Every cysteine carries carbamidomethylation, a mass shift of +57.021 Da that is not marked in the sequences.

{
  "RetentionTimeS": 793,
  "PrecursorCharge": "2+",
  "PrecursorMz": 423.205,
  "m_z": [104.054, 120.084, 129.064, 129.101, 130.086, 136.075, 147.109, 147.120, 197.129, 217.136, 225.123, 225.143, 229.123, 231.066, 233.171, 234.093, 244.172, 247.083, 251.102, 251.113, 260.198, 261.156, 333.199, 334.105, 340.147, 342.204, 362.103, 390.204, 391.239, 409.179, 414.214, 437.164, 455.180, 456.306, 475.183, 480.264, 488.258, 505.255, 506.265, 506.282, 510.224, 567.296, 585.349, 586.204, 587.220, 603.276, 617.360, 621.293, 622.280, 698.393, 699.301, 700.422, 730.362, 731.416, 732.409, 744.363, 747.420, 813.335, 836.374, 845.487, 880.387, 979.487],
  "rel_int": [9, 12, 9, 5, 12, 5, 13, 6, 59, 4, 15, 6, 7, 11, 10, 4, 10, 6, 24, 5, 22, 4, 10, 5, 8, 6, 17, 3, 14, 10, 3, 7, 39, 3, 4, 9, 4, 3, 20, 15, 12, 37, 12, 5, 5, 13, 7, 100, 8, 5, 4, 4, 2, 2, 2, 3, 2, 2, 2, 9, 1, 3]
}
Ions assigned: 104.054 is imm M, 129.101 is y1-H2O, 130.086 is y1-NH3, 197.129 is a2, 225.123 is b2, 260.198 is y2, 340.147 is b3, 362.103 is internal DDM, 391.239 is y3, 437.164 is b4-H2O, 455.180 is b4, 475.183 is internal IDDM, 488.258 is y4-H2O, 506.265 is y4, 603.276 is y5-H2O, 621.293 is y5, 699.301 is b6
Interpretation: [-17.0265]-QIDDMIK, 99%
Chemical formula: C36H60N8O13S | Explained intensity: 52% | Measured neutral mass: 844.395 Da | Residues the ladder does not order: Q1-I2

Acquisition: The sample material stems from Strongyloides stercoralis. The peptides come from proteins digested with trypsin. Instrument of acquisition: TripleTOF 5600.